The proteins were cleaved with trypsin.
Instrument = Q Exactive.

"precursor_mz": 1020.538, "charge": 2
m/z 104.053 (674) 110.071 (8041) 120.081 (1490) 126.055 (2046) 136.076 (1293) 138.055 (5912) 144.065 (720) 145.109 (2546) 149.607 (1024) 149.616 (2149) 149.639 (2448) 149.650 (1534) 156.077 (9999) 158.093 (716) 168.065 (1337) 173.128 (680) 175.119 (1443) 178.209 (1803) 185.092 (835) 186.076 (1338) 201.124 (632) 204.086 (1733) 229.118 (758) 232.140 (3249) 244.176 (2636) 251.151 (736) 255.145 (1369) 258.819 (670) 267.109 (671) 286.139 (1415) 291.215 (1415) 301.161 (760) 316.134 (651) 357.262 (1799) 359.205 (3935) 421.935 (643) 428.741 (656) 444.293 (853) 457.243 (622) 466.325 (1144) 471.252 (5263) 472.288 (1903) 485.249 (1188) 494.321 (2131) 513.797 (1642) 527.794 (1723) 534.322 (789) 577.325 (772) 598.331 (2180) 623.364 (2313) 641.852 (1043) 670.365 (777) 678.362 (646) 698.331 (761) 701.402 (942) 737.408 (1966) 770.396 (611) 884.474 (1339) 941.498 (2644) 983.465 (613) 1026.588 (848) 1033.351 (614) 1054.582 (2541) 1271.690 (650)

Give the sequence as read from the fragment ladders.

Precursor at m/z 1020.538 and 2+, hence neutral mass 2039.061 Da.

y series read C-terminus first; origin at water plus a proton (19.018):
y1 156.077: +137.059 = H
y2 255.145: +99.068 = V
y4 457.243: +202.098 = maybe T + T
How far from the last y ion to MH+? 1582.83 = an open gap

Reading from the N-terminal end, the b series starts at a proton (1.007):
b1 244.176: +243.169 = V with the terminal +144.10
b2 357.262: +113.086 = L/I
b3 494.321: +137.059 = H
b4 623.364: +129.043 = E
b5 737.408: +114.044 = N
b6 884.474: +147.066 = F
b7 941.498: +57.024 = G
b8 1054.582: +113.084 = L/I

b 1054.582 plus y 457.243 differs from the neutral mass plus two protons by 529.25 = an open gap

Putting the steps together: [+144.1021]-VLHENFGL<gap 529.25><gap 202.098>VH. This is not a full sequence. Read L as L or I.

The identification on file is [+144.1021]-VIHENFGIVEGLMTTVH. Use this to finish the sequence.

529.25 = VEGLM (calculated 529.257)
202.098 = TT (calculated 202.095)
Whole peptide: calculated 2039.063 Da, measured 2039.061.

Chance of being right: 0.99
Peak identities: 104.053 = imm. M, 110.071 = imm. H, 120.081 = imm. F, 145.109 = whole tag, 156.077 = y(1), 173.128 = TV-28 internal, 201.124 = TV internal, 229.118 = VE internal, 244.176 = b(1), 251.151 = IH internal, 255.145 = y(2), 267.109 = HE internal, 286.139 = VEG internal, 357.262 = b(2), 457.243 = y(4), 466.325 = a(3), 494.321 = b(3), 527.794 = b(8)^2+, 577.325 = b(9)^2+, 623.364 = b(4), 641.852 = b(10)^2+, 670.365 = b(11)^2+, 737.408 = b(5), 884.474 = b(6), 941.498 = b(7), 1026.588 = a(8), 1054.582 = b(8)